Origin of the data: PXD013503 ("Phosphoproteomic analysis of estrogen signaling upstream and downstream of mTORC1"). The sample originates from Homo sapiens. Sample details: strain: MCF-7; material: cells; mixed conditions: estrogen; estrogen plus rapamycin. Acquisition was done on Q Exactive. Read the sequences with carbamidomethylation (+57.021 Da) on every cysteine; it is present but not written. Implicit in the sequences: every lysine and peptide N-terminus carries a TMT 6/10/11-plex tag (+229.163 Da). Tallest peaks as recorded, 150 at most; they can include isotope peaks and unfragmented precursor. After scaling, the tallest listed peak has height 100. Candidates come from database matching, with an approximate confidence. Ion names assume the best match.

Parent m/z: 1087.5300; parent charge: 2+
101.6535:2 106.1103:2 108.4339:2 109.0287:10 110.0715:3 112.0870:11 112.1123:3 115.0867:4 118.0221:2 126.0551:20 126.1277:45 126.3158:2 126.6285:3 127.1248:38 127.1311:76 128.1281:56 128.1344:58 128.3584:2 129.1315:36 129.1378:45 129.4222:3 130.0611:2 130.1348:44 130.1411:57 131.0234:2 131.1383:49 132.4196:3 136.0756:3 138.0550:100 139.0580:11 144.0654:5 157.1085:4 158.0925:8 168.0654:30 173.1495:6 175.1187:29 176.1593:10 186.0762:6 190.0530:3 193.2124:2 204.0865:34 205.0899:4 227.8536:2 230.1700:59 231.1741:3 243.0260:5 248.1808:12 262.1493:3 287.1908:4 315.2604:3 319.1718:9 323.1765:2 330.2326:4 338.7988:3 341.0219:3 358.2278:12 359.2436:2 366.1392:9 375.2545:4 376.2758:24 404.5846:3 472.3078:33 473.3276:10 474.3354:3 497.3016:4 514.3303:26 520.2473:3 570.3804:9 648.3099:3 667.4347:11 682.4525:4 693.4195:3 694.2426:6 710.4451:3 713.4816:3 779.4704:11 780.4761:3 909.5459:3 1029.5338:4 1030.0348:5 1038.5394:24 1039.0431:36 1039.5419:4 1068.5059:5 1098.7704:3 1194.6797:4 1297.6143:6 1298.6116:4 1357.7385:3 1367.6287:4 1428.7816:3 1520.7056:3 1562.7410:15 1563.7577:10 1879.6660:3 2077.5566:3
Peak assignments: y1 175.1187, y2 262.1493, y3 319.1718, y6 520.2473, y8 648.3099, y12 1068.5059, y15 1297.6143, b1 287.1908, b2 358.2278, b3 514.3303, b5 710.4451, y1-H2O 157.1085, y1-NH3 158.0925, y18-H3PO4 1562.7410, b3-NH3 497.3016, b5-NH3 693.4195, b6-H3PO4 779.4704, b11-H3PO4 1194.6797, b12-H3PO4 1357.7385, b13-H3PO4 1428.7816, a2 330.2326, a5 682.4525, precursor-H3PO4 2+ 1038.5394, imm(R-NH3) 112.0870, imm(Y) 136.0756, intact tag 230.1700, tag reporter 126.1277, tag reporter 127.1248, tag reporter 127.1311, tag reporter 128.1281, tag reporter 128.1344, tag reporter 129.1315, tag reporter 129.1378, tag reporter 130.1348, tag reporter 130.1411, tag reporter 131.1383, intact tag isotope 231.1741, b6-H3PO4 isotope 780.4761, precursor-H3PO4 2+ isotope 1039.0431, precursor-H3PO4 2+ 2nd isotope 1039.5419, y15 isotope 1298.6116, y18-H3PO4 isotope 1563.7577
Peptide call: GARPVS(ph)SAASVYAGAGGSGSR
Estimated confidence: high
Other possibilities: none in contention
Chemical formula: C84[13C]4H146N28[15N]O33P; Precursor error: -1.2 ppm; Explained intensity: 65%; Organism: Homo sapiens; Order not shown by the fragments: P4-V5, S7-A9, S10-A13, G14-A15, G16-S18